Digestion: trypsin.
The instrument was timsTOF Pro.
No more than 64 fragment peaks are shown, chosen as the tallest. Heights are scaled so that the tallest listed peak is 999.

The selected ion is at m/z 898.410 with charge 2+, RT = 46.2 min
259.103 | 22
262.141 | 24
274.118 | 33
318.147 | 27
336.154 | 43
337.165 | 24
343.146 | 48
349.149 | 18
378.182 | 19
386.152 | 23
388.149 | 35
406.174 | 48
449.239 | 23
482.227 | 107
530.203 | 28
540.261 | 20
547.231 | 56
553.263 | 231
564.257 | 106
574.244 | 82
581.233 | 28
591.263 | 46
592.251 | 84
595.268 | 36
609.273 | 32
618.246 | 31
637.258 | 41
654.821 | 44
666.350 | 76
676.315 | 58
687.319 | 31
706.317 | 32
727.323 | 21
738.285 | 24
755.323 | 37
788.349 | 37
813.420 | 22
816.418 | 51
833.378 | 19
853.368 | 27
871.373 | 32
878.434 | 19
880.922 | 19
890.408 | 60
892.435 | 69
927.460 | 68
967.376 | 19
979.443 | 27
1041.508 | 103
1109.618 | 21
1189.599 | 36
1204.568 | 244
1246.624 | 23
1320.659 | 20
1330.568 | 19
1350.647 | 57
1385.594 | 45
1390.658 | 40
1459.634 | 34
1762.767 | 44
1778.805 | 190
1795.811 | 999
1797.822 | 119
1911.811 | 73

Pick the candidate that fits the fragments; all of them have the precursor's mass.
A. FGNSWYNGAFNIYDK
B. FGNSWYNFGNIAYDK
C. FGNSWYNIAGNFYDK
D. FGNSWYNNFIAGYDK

FGNSWYNNFIAGYDK, listed as D. Matched b and y ions: 8 for A, 8 for B, 8 for C and 12 for D.

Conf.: 0.99
Identified fragments: 1795.811 precursor, 1204.568 y(10), 553.263 y(5), 482.227 y(4), 564.257 a(5), 1041.508 y(9), 592.251 b(5), 574.244 b(5)-H2O, 666.350 y(6), 927.460 y(8), 406.174 b(4), 1390.658 y(11), 755.323 b(6), 687.319 y(11)-NH3++, 738.285 b(6)-NH3, 262.141 y(2), 813.420 y(7), 259.103 int(GNS), 727.323 a(6), 378.182 a(4)